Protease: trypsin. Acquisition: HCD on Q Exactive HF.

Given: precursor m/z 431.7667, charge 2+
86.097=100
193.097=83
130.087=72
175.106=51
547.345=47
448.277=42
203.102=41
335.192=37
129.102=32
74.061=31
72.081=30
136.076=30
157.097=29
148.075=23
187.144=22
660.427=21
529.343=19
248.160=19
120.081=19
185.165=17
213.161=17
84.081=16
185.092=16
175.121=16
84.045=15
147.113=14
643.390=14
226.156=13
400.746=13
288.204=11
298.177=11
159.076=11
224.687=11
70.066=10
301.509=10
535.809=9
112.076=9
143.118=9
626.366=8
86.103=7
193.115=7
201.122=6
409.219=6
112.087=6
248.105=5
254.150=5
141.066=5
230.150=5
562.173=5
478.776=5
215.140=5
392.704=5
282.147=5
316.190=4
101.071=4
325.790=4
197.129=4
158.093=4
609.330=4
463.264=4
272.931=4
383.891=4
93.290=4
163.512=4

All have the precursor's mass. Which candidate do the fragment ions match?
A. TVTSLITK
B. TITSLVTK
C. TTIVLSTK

C

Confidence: very strong, 99%
Ion assignments:
- immonium V, 72.081
- a1, 74.061
- immonium K-NH3, 84.081
- immonium L/I, 86.097
- y1-H2O, 129.102
- y1-NH3, 130.087
- y1, 147.113
- a2, 175.106
- b2-H2O, 185.092
- internal IV-CO, 185.165
- internal TI-CO, 187.144
- internal TI-H2O, 197.129
- internal LS, 201.122
- b2, 203.102
- internal IV, 213.161
- internal TI, 215.140
- y2-H2O, 230.150
- y2, 248.160
- b3-H2O, 298.177
- b3, 316.190
- y3, 335.192
- y4, 448.277
- y5, 547.345
- y6, 660.427